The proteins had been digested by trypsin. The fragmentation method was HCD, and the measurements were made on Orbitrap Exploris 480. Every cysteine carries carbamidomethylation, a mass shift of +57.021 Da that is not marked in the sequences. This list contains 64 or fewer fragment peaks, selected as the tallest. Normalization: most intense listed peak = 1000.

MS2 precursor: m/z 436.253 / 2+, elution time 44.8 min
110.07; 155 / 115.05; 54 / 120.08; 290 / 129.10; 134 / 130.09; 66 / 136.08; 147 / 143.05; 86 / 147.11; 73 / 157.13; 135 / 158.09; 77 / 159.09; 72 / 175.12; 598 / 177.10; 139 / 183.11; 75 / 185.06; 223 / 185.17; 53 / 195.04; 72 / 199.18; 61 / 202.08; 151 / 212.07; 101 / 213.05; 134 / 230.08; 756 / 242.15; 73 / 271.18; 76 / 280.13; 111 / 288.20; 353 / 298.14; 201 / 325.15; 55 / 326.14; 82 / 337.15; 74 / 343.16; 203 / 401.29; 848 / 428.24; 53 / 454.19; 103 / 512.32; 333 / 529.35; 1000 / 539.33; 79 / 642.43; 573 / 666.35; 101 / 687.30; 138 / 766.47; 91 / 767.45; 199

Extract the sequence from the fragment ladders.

Precursor at m/z 436.253 and 2+, hence neutral mass 870.491 Da.

The y series is read from the C-terminus and starts from water plus a proton (19.018):
y1 175.12: +156.10 = R
y2 288.20: +113.08 = L/I
y3 401.29: +113.09 = L/I
y4 529.35: +128.06 = Q
y5 642.43: +113.08 = L/I
Intact peptide (MH+) less the final y ion: 229.07 = possibly D + N (order not shown)

b series (read from the N-terminus; start 1.007, a proton):
b2 230.08: +229.07 = possibly D + N (order not shown)
b3 343.16: +113.08 = L/I

Sequence with mass gaps: (229.07 Da)LQLLR. I and L are not distinguished.

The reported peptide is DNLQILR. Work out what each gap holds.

DN weighs 229.070, for the gap of 229.07.
Calculated mass 870.492 Da; observed 870.491 Da.

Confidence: 99%
Fragment ions: y4 at 529.35, y3 at 401.29, b2 at 230.08, y1 at 175.12, y5 at 642.43, y2 at 288.20, y4-NH3 at 512.32, b3 at 343.16, a2 at 202.08, b2-NH3 at 213.05, b4-NH3 at 454.19, b2-H2O at 212.07, b3-NH3 at 326.14, y1-NH3 at 158.09, y2-NH3 at 271.18, int(LQ) at 242.15, b3-H2O at 325.15